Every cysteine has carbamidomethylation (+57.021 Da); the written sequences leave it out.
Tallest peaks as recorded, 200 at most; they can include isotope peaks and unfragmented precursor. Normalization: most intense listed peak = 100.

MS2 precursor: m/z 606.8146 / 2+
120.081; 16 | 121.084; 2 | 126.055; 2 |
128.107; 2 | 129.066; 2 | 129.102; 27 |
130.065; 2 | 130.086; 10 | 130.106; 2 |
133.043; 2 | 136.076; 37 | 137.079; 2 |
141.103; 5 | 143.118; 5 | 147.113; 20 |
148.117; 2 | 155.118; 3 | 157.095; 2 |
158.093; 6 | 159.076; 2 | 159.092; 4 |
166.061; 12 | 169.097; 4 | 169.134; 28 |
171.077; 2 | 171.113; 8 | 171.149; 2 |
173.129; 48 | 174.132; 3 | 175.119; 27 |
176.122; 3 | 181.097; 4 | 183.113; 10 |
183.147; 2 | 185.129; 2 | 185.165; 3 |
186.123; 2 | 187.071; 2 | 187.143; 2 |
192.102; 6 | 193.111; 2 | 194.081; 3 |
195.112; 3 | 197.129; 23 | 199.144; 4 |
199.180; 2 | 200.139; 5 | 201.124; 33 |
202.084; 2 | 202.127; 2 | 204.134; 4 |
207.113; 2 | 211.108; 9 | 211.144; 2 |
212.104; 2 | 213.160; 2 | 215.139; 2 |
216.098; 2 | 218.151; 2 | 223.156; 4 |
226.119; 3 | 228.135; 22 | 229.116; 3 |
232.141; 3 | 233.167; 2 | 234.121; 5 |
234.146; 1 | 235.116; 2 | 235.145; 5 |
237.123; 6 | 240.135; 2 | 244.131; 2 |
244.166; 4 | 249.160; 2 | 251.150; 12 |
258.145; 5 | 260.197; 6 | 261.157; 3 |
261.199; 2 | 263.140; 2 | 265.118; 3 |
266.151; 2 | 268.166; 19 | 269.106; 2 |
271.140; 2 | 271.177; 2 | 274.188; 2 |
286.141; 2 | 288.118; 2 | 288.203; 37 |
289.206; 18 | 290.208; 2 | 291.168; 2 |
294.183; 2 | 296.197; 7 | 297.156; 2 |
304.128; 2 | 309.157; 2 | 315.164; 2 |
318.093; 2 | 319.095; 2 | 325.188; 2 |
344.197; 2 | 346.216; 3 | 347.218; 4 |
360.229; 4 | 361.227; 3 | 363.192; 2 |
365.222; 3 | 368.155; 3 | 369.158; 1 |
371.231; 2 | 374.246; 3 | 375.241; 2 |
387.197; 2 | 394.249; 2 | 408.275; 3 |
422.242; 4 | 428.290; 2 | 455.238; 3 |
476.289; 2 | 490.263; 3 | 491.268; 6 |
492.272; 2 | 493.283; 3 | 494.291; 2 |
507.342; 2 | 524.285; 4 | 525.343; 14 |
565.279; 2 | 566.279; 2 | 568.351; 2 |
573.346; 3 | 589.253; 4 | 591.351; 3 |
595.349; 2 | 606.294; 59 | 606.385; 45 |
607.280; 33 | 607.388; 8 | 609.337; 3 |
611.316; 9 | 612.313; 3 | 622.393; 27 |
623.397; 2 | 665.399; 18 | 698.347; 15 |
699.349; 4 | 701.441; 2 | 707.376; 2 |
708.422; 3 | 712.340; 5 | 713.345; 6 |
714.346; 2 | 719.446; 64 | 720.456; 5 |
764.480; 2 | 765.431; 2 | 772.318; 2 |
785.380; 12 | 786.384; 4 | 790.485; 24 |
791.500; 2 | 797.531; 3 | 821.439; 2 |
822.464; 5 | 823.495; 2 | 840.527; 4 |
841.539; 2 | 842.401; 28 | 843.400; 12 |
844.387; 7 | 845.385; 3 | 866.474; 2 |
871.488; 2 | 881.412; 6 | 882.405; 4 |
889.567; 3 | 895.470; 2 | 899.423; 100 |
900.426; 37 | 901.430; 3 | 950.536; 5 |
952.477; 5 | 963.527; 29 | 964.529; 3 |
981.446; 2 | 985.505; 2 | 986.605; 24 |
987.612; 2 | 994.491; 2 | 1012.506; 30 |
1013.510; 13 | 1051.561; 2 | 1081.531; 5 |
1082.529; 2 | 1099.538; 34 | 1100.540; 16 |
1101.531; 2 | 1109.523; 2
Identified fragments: 175.119 y1 +R; 274.188 y2 +V; 524.285 y4 +YS; 611.316 y5 +S; 698.347 y6 +S; 785.380 y7 +S; 842.401 y8 +G; 899.423 y9 +G; 1012.506 y10 +L; 1099.538 y11 +S; 201.124 b2 +IS; 371.231 b4 +LG; 158.093 y1-NH3; 344.197 y3-NH3; 881.412 y9-H2O; 994.491 y10-H2O; 1081.531 y11-H2O; 183.113 b2-H2O; 296.197 b3-H2O; 173.129 a2; 202.084 int GGS; 228.135 int LGG; 240.135 int SLG-H2O; 258.145 int SLG; 315.164 int SLGG; 136.076 Imm-Y; 137.079 Imm-Y M+1; 174.132 a2 M+1; 176.122 y1 M+1; 202.127 b2 M+1; 699.349 y6 M+1; 786.384 y7 M+1; 843.400 y8 M+1; 900.426 y9 M+1; 901.430 y9 M+2; 1013.510 y10 M+1; 1082.529 y11-H2O M+1; 1100.540 y11 M+1
Call: ISLGGSSSYSVR
Reliability: 0.99
PTMs: none | Calculated mass: 1211.6146 Da | Matched intensity: 37% | Backbone bonds with an ion: 10 of 11 | Observed mass: 1211.615 Da | Stretches of unproven order: Y9-S10

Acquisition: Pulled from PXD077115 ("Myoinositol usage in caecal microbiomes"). Sample source (organism): Gallus gallus. Enzyme: trypsin. MS/MS on Q Exactive HF, fragmentation by HCD.